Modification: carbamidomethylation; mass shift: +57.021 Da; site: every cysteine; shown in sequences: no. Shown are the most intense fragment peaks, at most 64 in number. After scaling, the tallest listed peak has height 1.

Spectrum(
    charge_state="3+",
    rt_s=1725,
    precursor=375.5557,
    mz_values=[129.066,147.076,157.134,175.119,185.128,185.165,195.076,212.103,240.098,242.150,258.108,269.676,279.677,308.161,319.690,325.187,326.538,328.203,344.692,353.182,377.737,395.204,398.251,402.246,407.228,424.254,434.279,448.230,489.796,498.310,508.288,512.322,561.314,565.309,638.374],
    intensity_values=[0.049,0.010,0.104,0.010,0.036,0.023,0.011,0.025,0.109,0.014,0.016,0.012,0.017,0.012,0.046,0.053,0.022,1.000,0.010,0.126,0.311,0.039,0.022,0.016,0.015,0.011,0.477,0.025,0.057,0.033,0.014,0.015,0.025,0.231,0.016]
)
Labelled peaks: 175.119 [y1] | 402.246 [y4] | 279.677 [y5 2+] | 328.203 [y6 2+] | 377.737 [y7 2+] | 434.279 [y8 2+] | 498.310 [y9 2+] | 258.108 [b2] | 638.374 [y6-NH3] | 319.690 [y6-NH3 2+] | 489.796 [y9-NH3 2+] | 240.098 [b2-H2O] | 353.182 [b3-H2O] | 242.150 [int QL]
Candidate peptides:
* EQLVPRLGGR (prob. 0.99)
Modified residues: none | Formula: C48H85N17O14 | Precursor mass error: -0.8 ppm | Measured neutral mass: 1123.645 Da | Order not shown by the fragments: L7-G9

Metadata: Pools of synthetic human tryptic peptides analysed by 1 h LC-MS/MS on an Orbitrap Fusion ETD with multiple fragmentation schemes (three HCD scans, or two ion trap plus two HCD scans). Experimental condition: run type: standard. How were the ions fragmented? By HCD. The peptides are synthetic standards.